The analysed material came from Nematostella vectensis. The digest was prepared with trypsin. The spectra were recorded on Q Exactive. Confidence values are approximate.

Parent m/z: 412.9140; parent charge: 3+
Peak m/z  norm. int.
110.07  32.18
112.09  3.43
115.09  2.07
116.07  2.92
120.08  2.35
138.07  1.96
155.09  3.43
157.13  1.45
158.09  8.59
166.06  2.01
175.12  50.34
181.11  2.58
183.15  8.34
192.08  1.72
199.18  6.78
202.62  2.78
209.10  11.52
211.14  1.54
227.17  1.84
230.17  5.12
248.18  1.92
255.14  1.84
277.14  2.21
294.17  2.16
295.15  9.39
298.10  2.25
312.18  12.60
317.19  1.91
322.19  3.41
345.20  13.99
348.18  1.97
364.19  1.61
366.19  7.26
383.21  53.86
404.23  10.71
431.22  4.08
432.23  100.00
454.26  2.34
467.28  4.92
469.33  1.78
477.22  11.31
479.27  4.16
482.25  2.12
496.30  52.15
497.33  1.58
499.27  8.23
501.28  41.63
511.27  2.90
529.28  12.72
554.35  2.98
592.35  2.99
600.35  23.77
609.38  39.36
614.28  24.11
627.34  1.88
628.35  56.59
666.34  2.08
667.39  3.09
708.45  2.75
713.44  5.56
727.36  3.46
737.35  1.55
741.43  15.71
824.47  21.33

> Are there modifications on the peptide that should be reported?
Yes, modified as follows: a TMT 6/10/11-plex tag on the N-terminus.

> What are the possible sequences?
(tmt)-DSPVLIAHR (99%)

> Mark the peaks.
mz,ion
432.23,b2
628.35,b4
383.21,y3
496.30,y4
175.12,y1
501.28,a3
609.38,y5
110.07,imm(H)
600.35,a4
741.43,b5
345.20,b1
529.28,b3
312.18,y2
209.10,internal-AH
404.23,a2
295.15,y2-NH3
158.09,y1-NH3
366.19,y3-NH3
199.18,internal-LI-CO
713.44,a5
230.17,tag ion
479.27,y4-NH3
112.09,imm(R-NH3)
322.19,internal-IAH
592.35,y5-NH3
511.27,b3-H2O
708.45,y6
181.11,internal-AH-CO
294.17,y2-H2O
227.17,internal-LI

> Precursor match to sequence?
theoretical_mz=412.9136; error=+1.0 ppm.

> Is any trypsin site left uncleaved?
No.

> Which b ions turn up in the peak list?
b1, b2, b3, b4 and b5.